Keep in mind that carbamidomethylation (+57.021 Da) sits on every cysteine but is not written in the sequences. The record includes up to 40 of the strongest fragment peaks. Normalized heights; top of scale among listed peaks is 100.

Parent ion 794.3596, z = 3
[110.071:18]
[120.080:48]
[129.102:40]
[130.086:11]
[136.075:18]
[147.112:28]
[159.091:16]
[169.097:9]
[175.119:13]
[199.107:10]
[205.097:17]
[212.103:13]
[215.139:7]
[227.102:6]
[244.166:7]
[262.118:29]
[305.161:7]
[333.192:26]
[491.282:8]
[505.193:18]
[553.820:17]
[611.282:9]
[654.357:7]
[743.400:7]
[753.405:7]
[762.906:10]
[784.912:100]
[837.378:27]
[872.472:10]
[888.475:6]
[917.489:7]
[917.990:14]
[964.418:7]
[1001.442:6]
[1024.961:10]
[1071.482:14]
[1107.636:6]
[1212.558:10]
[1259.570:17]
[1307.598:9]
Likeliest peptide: FGGATGNFNAHHVAYPEYDWK
Estimated confidence: fairly confident
Competing matches: none
Chemical formula: C111H145N29O31; Precursor error: -3.8 ppm; Matched intensity: 53%; Measured neutral mass: 2380.057 Da; Order not fixed by the main ion series: F1-G2, A4-H11, H12-V13, A14-Y15, P16-E17, Y18-D19
Fragment assignments:
110.071 immonium H
120.080 immonium F
129.102 y1-18
130.086 y1-17
136.075 immonium Y
147.112 y1
159.091 immonium W
199.107 internal PE-28
205.097 b2
227.102 internal PE
262.118 b3
333.192 y2
505.193 internal PEYD
611.282 y4
837.378 y6
1071.482 y8
1307.598 y10

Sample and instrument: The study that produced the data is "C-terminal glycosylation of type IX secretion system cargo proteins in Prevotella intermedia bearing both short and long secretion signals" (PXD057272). Species sampled: Prevotella intermedia ATCC 25611 = DSM 20706. The proteins underwent trypsin digestion. Mass spectrometer used: Orbitrap Fusion Lumos.